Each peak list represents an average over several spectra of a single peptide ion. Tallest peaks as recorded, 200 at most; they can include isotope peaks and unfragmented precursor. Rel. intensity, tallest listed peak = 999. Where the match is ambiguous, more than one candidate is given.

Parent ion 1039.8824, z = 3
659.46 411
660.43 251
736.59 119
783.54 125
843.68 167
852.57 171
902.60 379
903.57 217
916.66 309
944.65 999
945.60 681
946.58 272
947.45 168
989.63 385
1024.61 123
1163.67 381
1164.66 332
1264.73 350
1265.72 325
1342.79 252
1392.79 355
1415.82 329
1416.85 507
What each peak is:
mz,ion
659.46,y7
902.60,y10
989.63,y11
1163.67,y13
1264.73,y14
1392.79,y16
944.65,b8
1415.82,b12
1024.61,b9-NH3
783.54,b14-H2O^2+
916.66,a8
903.57,y10 isotope
945.60,b8 isotope
1164.66,y13 isotope
1265.72,y14 isotope
Likeliest peptide: RLTLYSPLPWSTPAAAGATSSSSGVSGAVIGR
Estimated confidence: good
Modified residues: none | Molecular formula: C137H221N39O44 | Monoisotopic mass: 3116.6255 Da | Cleavages seen: 8 of 31

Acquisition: The sample analysed here came from Zea mays. The technique used to fragment the peptides was HCD. Fragment masses are of low resolution, good to about 0.5 m/z.